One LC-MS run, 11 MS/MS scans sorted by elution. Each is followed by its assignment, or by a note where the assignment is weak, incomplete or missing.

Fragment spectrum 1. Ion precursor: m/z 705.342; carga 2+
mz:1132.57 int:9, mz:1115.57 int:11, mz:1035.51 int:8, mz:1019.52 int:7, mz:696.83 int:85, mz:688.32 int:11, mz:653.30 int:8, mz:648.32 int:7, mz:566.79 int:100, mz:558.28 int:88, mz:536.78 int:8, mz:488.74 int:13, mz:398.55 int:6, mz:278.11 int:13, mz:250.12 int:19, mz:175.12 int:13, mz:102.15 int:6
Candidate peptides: no peptide assigned

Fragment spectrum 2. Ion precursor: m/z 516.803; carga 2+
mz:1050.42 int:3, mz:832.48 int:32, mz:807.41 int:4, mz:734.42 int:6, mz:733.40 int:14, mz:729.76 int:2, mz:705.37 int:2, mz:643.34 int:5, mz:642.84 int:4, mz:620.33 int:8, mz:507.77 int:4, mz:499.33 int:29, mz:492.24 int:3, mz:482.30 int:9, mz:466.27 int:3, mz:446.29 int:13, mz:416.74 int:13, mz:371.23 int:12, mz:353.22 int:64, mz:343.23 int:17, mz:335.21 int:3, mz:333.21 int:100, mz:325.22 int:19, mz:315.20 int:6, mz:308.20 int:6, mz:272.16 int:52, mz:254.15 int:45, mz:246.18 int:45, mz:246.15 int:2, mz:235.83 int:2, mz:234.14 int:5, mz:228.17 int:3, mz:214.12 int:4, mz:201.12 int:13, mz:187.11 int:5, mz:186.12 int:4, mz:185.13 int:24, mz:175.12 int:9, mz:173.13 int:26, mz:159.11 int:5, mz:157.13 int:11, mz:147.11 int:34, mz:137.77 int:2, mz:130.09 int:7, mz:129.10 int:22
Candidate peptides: {"TVVLKEESK": "95%"}
Theoretical neutral mass: 1031.5863 Da | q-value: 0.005
Peak identities: [(353.22, "int. LKE-H2O"), (147.11, "y1"), (832.48, "y7"), (173.13, "a2"), (129.10, "y1-H2O"), (201.12, "b2"), (416.74, "y7^2"), (371.23, "int. LKE"), (620.33, "y5"), (130.09, "y1-NH3"), (234.14, "y2"), (466.27, "y8^2"), (492.24, "y4")]

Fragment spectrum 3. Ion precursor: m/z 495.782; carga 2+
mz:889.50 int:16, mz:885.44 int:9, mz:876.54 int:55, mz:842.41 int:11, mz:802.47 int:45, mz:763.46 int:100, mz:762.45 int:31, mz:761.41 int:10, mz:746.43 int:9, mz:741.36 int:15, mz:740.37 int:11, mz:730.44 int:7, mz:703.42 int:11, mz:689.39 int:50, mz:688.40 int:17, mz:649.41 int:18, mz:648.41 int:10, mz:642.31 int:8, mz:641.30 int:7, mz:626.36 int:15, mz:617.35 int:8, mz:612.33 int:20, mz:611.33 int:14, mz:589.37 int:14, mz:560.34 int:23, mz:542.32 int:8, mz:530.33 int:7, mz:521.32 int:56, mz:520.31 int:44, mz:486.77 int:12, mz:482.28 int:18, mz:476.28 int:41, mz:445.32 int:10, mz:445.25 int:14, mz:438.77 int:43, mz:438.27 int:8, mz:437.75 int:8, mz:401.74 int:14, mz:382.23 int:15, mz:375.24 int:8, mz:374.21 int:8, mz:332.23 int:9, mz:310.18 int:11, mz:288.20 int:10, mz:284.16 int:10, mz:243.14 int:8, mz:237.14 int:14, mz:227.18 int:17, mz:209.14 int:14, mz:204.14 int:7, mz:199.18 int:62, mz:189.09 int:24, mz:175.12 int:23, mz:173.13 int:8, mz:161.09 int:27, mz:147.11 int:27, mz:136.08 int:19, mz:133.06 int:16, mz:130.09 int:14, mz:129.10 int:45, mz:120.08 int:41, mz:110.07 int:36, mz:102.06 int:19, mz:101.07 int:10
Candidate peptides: {"TSLEDLKGK": "90%"}
Theoretical neutral mass: 989.5393 Da | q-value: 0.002
Peak identities: [(689.39, "y6"), (802.47, "y7"), (129.10, "y1-H2O"), (161.09, "a2"), (147.11, "y1"), (189.09, "b2"), (560.34, "y5"), (102.06, "imm. E"), (889.50, "y8"), (445.25, "y8^2"), (401.74, "y7^2"), (130.09, "y1-NH3"), (486.77, "precursor-H2O^2"), (284.16, "b3-H2O"), (332.23, "y3"), (204.14, "y2")]
Likely also present: HVEQFTEEGHLR [z=3] - y1 175.12, b2 237.14, y2 288.20, y4 482.28, y5 611.33, b5 641.30, y6 740.37

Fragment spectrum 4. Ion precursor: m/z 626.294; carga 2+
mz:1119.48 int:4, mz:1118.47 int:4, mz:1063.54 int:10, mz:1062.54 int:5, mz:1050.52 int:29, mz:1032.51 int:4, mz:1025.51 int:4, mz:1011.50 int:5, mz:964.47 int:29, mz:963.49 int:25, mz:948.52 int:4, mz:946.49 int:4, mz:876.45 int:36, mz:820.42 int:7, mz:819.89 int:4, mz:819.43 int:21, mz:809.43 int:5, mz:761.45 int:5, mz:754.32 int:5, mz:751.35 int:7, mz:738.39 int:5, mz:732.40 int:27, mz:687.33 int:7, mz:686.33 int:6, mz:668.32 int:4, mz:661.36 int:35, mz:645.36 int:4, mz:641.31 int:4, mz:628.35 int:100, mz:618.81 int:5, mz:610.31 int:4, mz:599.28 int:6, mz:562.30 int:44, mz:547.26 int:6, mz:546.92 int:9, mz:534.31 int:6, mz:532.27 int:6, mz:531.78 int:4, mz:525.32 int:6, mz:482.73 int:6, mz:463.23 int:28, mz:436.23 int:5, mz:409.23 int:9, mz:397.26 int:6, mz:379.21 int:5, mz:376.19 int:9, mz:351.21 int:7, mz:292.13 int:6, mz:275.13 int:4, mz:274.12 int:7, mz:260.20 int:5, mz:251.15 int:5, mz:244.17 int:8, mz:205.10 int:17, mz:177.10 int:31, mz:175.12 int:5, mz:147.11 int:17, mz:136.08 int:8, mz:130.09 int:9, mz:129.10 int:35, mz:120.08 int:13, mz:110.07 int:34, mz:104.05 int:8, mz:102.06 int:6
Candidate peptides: not identified

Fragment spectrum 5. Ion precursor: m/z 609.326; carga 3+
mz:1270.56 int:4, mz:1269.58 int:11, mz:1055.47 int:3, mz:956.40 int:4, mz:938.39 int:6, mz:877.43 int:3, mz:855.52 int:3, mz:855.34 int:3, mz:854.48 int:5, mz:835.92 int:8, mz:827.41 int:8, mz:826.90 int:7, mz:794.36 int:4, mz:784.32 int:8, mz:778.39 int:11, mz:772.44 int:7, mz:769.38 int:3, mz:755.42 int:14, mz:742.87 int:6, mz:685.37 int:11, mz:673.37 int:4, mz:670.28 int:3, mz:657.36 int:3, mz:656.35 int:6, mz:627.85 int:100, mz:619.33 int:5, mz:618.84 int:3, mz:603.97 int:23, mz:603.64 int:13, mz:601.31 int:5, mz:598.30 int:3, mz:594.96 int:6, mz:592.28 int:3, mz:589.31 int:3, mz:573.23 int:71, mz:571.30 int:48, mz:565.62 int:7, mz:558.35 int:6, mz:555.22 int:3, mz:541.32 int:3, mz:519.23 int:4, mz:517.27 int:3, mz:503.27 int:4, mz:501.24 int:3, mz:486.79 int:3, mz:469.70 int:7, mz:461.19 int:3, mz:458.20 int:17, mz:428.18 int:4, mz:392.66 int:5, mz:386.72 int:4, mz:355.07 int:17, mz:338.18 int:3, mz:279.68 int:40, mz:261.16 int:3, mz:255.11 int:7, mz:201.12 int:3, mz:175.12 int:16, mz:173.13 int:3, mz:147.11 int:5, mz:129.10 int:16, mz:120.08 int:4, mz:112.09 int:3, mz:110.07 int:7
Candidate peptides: unknown

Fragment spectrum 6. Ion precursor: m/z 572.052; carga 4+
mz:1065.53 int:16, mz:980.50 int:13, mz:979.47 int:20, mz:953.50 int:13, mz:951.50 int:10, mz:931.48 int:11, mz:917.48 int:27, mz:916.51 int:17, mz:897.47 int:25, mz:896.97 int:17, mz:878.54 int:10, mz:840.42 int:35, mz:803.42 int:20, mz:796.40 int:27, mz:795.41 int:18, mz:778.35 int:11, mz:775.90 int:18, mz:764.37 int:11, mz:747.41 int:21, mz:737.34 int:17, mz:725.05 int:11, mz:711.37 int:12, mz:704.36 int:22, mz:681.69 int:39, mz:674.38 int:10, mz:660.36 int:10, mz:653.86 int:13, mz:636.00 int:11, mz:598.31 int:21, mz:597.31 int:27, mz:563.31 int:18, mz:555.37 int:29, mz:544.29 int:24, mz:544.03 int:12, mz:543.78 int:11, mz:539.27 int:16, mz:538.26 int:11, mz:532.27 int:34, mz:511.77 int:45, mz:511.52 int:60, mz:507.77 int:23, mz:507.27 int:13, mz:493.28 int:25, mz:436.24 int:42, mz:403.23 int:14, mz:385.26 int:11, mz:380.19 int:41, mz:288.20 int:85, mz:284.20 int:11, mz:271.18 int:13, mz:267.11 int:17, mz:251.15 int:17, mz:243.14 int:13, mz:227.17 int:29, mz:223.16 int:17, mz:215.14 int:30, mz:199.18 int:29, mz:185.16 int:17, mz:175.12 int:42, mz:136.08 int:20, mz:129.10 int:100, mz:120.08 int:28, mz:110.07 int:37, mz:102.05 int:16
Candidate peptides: unidentified

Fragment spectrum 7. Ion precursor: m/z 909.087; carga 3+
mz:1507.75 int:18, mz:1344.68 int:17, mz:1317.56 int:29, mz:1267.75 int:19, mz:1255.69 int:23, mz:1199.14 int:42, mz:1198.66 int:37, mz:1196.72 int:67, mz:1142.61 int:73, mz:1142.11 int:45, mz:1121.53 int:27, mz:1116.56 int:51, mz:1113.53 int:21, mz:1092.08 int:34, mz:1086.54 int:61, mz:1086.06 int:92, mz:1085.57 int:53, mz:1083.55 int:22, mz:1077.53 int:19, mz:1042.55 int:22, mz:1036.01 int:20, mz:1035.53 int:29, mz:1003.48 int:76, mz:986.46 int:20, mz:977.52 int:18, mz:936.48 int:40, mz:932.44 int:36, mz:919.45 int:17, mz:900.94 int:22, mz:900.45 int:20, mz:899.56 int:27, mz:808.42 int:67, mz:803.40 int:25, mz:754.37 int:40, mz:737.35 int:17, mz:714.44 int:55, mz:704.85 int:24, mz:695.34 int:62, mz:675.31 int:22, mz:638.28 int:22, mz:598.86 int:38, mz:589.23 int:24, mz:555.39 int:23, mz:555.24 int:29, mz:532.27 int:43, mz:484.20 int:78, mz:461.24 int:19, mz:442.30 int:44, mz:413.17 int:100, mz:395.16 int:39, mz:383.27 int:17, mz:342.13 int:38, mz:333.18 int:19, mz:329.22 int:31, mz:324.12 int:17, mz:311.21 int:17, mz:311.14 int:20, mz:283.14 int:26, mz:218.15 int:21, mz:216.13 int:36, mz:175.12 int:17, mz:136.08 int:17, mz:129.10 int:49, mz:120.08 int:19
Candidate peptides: none found

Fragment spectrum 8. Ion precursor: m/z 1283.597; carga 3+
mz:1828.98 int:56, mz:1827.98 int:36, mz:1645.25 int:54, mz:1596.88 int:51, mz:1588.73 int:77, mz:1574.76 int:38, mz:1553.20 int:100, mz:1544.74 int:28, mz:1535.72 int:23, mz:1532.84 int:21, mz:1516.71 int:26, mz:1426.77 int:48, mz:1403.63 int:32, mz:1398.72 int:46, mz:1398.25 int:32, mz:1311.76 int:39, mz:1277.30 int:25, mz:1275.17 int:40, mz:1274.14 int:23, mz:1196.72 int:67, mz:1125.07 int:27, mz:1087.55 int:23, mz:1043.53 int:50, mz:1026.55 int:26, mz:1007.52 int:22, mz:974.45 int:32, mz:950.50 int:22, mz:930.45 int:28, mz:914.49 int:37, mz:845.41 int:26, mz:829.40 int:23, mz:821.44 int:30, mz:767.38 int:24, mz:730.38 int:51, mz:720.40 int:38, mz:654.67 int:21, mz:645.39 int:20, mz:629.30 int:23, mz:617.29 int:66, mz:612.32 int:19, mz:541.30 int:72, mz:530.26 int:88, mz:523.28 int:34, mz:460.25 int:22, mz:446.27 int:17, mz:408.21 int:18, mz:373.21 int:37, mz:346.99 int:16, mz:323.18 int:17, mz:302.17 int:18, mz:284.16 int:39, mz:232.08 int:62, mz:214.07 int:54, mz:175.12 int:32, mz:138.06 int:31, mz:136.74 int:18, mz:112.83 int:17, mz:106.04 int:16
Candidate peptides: none found

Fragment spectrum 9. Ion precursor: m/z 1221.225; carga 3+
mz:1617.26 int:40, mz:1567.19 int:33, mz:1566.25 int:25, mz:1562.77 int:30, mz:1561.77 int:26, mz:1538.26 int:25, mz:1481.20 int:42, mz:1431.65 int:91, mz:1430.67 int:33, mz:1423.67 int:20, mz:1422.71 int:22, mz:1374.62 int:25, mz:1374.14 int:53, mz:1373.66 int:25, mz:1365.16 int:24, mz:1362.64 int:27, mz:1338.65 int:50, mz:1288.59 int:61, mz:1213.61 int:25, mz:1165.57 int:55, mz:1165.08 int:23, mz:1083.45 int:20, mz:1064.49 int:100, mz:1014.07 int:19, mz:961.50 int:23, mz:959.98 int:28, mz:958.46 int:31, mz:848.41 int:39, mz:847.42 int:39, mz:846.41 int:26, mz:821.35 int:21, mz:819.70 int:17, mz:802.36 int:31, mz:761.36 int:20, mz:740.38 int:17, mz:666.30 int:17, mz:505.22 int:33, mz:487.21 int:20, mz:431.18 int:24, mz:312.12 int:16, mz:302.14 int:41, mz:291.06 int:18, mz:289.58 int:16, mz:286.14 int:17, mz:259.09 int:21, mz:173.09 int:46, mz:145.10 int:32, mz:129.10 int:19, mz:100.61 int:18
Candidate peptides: {"TAEETGNVDAVMDGQIDPFLKAYLMMMGQKNED": "90%"}
Theoretical neutral mass: 3660.6456 Da | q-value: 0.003
Peak identities: [(173.09, "b2"), (302.14, "b3"), (1430.67, "y25^2"), (505.22, "y4"), (145.10, "a2"), (958.46, "y16^2"), (802.36, "b8"), (431.18, "b4"), (821.35, "y7"), (1083.45, "y9"), (286.14, "int. VDA")]

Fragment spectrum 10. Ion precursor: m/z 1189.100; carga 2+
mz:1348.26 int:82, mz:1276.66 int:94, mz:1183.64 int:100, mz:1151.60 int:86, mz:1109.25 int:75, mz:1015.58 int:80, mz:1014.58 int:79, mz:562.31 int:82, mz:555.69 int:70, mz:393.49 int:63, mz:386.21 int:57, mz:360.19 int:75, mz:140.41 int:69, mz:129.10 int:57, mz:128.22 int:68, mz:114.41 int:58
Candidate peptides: no peptide assigned

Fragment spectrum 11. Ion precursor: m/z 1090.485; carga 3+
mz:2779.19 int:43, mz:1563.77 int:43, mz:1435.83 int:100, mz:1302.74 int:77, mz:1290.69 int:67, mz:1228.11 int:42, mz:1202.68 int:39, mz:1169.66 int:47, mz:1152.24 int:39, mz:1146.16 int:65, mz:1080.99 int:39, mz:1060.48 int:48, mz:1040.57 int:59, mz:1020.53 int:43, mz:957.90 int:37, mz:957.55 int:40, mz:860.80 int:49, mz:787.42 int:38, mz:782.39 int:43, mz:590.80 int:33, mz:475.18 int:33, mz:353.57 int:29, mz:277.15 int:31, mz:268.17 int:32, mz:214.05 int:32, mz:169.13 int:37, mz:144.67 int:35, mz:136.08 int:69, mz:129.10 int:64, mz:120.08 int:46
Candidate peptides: none found

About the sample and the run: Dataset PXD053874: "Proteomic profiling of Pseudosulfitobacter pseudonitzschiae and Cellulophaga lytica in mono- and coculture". The study's record names Cellulophaga lytica and Pseudosulfitobacter pseudonitzschiae. Conditions of this sample: material: cells from agar colonies; medium: RMAR agar (1.2% agar). Protease for the digest: trypsin. Spectra were acquired by HCD fragmentation; the instrument was Orbitrap Exploris 480.